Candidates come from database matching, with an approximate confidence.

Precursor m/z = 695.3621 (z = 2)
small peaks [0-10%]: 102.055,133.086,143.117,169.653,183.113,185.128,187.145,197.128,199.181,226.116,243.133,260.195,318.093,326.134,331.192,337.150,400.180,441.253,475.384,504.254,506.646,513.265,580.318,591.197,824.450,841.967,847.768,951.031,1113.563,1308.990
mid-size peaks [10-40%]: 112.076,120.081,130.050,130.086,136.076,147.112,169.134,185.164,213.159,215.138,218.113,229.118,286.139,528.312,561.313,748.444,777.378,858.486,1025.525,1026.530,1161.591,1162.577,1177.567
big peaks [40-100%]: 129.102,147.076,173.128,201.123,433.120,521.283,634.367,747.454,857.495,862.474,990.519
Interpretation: LDGNQDLIRFAQ
Match probability: 99%
Modifications: none
Formula: C60H96N18O20
Error: +3.5 ppm
Matched intensity: 45%
Protein: Isocitrate dehydrogenase [NADP], mitochondrial (IDH2, P48735)
Residues: 385-396
Organism: Homo sapiens
Observed mass: 1388.710 Da
Stretches of unproven order: L1-D2
Fragment matches: imm F = 120.081, y(1)-NH3 = 130.050, y(1) = 147.076, a(2) = 201.123, y(2) = 218.113, b(2) = 229.118, b(3) = 286.139, b(4) = 400.180, y(4)-NH3 = 504.254, b(9)^2 = 513.265, y(4) = 521.283, y(5) = 634.367, y(6) = 747.454, y(7) = 862.474, y(8) = 990.519, b(9) = 1025.525, y(10) = 1161.591

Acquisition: The sample analysed here came from Homo sapiens. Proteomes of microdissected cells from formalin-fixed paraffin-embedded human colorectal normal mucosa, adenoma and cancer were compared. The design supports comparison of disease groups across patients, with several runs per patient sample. Sample details: material: colorectal tissue, microdissected cells (FFPE); clinical group: cancer. Fragmentation technique: HCD.